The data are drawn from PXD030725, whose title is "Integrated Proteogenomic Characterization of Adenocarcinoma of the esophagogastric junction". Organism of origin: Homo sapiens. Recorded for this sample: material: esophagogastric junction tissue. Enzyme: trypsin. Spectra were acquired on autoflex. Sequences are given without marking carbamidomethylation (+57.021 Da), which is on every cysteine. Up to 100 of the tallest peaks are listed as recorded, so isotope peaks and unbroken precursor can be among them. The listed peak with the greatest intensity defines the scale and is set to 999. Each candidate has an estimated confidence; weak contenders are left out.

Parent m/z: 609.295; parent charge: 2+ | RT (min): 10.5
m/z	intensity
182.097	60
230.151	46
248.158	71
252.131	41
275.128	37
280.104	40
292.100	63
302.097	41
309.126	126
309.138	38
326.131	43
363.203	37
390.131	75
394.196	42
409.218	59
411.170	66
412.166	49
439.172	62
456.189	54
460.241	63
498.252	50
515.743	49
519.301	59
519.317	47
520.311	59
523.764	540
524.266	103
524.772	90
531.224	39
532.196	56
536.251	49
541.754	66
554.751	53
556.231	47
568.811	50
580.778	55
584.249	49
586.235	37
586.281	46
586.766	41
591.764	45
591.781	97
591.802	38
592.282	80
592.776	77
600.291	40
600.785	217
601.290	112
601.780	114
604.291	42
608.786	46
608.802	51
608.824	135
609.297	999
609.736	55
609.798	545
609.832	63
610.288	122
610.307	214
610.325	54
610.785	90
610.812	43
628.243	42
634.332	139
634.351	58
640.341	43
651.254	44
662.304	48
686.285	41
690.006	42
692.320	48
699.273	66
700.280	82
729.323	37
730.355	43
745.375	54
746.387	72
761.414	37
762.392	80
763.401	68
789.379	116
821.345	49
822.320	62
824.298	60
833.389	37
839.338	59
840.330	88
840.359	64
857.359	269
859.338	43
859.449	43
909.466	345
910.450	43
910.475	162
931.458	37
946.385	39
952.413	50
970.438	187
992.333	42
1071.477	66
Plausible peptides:
#1 GNHFQDGTITK (prob. 0.99)
Elemental formula: C52H80N16O18 | Calculated monoisotopic mass: 1216.5836 Da | Explained intensity: 55% | Bonds covered: 9 of 10 | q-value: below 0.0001 | From protein: CD180 antigen (CD180, Q99467) | Protein positions: 478-488 | Organism: Homo sapiens | Neutral mass: 1216.575 Da | Order not shown by the fragments: G7-T8
Fragment assignments:
y2-H2O: 230.151
y2: 248.158
b3-NH3: 292.100
b3: 309.126
b4-NH3: 439.172
b4: 456.189
y5: 519.317
y9(2+): 523.764
y9(2+) M+1: 524.266
y9(2+) M+2: 524.772
b10(2+): 536.251
y10(2+): 580.778
b5: 584.249
prec-H2O(2+): 600.291
prec-NH3(2+): 600.785
prec-NH3(2+) M+1: 601.290
prec(2+): 609.297
prec(2+) M+1: 609.798
y6: 634.332
b6: 699.273
y7-NH3: 745.375
y7: 762.392
y7 M+1: 763.401
b8-H2O: 839.338
b8-NH3: 840.330
b8: 857.359
y8: 909.466
y8 M+1: 910.475
b9-H2O: 952.413
b9: 970.438
b10: 1071.477